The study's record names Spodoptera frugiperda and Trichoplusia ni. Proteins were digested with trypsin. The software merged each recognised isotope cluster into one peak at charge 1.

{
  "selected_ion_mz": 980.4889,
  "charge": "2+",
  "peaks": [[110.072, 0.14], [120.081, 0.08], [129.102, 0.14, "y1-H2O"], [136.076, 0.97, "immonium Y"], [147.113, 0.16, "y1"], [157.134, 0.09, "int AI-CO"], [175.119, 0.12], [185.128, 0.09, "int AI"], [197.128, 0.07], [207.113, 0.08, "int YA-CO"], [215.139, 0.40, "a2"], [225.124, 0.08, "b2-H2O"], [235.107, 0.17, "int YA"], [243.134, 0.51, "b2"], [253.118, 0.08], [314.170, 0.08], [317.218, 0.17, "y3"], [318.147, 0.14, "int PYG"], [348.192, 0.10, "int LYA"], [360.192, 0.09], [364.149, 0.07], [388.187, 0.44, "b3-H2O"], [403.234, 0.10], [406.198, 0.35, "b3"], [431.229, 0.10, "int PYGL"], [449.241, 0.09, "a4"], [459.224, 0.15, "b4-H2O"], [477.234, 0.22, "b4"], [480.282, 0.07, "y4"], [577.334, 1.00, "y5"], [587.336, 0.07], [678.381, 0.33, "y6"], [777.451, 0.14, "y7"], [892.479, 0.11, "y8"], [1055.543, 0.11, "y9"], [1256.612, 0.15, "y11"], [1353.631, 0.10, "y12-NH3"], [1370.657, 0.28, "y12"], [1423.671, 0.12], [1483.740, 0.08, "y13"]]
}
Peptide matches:
- ELYAINSNYDVTPYGLK [99%]
Modifications: none
Calculated mass: 1958.9626 Da
Error: +0.4 ppm
Matched intensity: 87%
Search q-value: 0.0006
Source protein: Uncharacterized protein LOC118274089 isoform X2 (LOC118274089, A0A9R0ENT2)
Species: Spodoptera frugiperda
Order not shown by the fragments: E1-L2, S7-N8, G15-L16